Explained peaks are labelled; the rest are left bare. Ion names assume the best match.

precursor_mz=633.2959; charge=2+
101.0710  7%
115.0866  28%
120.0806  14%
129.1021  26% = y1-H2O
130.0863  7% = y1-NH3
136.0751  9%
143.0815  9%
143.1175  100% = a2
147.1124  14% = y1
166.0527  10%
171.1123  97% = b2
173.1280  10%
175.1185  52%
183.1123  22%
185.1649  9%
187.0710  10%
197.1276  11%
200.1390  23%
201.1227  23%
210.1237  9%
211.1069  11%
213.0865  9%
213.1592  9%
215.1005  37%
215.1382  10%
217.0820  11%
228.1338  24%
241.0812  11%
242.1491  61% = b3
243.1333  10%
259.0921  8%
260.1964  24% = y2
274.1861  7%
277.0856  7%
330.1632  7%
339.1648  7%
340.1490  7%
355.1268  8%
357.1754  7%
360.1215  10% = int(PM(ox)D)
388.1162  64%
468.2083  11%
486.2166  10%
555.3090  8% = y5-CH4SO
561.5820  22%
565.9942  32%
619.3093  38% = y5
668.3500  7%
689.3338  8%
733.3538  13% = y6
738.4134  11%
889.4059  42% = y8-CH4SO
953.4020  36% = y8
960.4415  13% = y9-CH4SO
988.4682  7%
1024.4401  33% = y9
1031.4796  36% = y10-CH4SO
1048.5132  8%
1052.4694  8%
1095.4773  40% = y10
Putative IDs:
  AVAAGM(diox)NPM(ox)DLK, probability 0.80
  AVAAGM(diox)NP(ox)MDLK, probability 0.05

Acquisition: Digestion was done with trypsin. Spectra from Q Exactive HF.